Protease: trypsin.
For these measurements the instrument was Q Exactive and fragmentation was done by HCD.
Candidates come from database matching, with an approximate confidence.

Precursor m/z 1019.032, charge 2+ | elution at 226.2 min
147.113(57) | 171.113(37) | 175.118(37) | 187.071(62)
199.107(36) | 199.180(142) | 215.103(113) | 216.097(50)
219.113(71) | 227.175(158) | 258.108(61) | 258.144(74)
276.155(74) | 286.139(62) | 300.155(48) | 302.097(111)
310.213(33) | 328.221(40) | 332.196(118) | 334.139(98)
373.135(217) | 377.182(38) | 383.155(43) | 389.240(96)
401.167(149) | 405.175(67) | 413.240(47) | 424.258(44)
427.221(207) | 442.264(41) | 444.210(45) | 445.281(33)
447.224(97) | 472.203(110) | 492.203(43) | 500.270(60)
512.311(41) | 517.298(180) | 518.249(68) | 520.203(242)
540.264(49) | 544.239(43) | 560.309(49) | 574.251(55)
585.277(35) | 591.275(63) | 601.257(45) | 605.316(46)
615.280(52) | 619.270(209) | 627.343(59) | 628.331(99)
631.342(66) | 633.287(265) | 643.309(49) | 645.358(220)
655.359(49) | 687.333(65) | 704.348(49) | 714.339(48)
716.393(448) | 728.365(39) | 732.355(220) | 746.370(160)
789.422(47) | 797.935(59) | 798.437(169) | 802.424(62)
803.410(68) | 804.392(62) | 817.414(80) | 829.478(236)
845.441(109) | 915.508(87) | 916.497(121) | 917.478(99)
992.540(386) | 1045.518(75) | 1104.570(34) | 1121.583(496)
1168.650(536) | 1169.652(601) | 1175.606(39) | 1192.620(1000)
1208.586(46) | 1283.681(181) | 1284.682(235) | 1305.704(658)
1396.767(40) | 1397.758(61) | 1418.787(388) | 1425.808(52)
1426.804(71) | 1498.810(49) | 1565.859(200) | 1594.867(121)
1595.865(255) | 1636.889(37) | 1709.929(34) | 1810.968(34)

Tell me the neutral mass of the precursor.
With 1.00728 as the proton mass, (m/z − 1.00728) × 2 = 2036.049 Da.

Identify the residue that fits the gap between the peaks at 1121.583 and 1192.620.
The match is alanine (A): gap 71.037, residue mass 71.037.

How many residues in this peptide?
18 amino acid residues.

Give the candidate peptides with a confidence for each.
VDADAFLLAEYIAQQLEK (0.99)

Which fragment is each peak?
147.11 [y1]; 187.07 [int DA]; 199.18 [int LL-CO]; 215.10 [b2]; 219.11 [int AF]; 227.18 [int LL]; 258.11 [int ADA]; 258.14 [a3]; 276.16 [y2]; 286.14 [b3]; 302.10 [int DAD]; 332.20 [int AFL]; 334.14 [int DAF]; 373.14 [int DADA]; 383.16 [b4-H2O]; 389.24 [y3]; 401.17 [b4]; 405.18 [int ADAF]; 444.21 [a5]; 445.28 [int AFLL]; 447.22 [int DAFL]; 472.20 [b5]; 500.27 [y4-NH3]; 517.30 [y4]; 591.28 [a6]; 601.26 [b6-H2O]; 619.27 [b6]; 627.34 [y5-H2O]; 628.33 [y5-NH3]; 645.36 [y5]; 714.34 [b7-H2O]; 716.39 [y6]; 732.36 [b7]; 829.48 [y7]; 845.44 [b8]; 992.54 [y8]; 1045.52 [b10]; 1121.58 [y9]; 1192.62 [y10]; 1208.59 [b11]; 1305.70 [y11]; 1418.79 [y12]; 1565.86 [y13]; 1636.89 [y14]

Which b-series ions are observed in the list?
b2, b3, b4, b5, b6, b7, b8, b10 and b11.

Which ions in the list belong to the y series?
y1, y2, y3, y4, y5, y6, y7, y8, y9, y10, y11, y12, y13 and y14.